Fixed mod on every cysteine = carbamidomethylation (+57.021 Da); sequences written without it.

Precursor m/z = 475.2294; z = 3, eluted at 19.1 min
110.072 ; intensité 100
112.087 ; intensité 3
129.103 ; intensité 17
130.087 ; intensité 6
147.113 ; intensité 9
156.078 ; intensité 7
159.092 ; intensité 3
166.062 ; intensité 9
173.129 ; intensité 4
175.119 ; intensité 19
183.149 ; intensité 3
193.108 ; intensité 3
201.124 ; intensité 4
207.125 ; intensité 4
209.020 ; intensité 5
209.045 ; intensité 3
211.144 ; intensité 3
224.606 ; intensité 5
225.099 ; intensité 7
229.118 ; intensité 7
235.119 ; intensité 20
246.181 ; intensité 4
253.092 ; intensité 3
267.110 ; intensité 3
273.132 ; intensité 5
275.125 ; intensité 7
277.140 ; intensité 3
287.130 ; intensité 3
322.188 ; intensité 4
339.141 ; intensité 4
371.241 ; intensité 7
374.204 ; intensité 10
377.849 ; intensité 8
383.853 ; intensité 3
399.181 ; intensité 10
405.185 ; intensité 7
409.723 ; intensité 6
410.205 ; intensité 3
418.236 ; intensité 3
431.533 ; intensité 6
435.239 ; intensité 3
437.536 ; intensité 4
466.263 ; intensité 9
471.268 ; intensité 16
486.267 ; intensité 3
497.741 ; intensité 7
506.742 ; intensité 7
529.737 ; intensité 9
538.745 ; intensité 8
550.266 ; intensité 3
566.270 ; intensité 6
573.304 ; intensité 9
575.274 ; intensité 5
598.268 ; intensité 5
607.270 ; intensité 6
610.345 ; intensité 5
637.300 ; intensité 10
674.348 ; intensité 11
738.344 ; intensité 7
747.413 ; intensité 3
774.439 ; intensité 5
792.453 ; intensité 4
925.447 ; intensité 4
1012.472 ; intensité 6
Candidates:
#1 IPHSGGHTSDM[Oxidation]LR | 99%
PTMs: oxidation on M11; Monoisotopic mass: 1422.6674 Da; Precursor mass error: -0.7 ppm; Bonds covered: 8 of 12
Marked peaks: 175.12 = y1, 550.27 = y4, 637.30 = y5, 738.34 = y6, 538.75 = y10^2, 607.27 = y11^2, 405.19 = y11^3, 437.54 = y12^3, 211.14 = b2, 435.24 = b4, 371.24 = y3-CH4SO, 486.27 = y4-CH4SO, 573.30 = y5-CH4SO, 674.35 = y6-CH4SO, 925.45 = y9-CH4SO, 506.74 = y10-CH4SO^2, 529.74 = y10-H2O^2, 575.27 = y11-CH4SO^2, 598.27 = y11-H2O^2, 183.15 = a2, 339.14 = internal-HSGG, 110.07 = immonium H, 112.09 = immonium R-NH3

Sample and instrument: The sample comes from Trichuris suis. The study characterises N-glycans of the porcine whipworm Trichuris suis and tests their recognition by lectins, C-reactive protein and infected pig sera using a natural glycan microarray. The deposited LC-MS/MS run is a proteomic identification of a selected SDS-PAGE gel band from worm material. The digesting enzyme was trypsin. MS used: Q Exactive.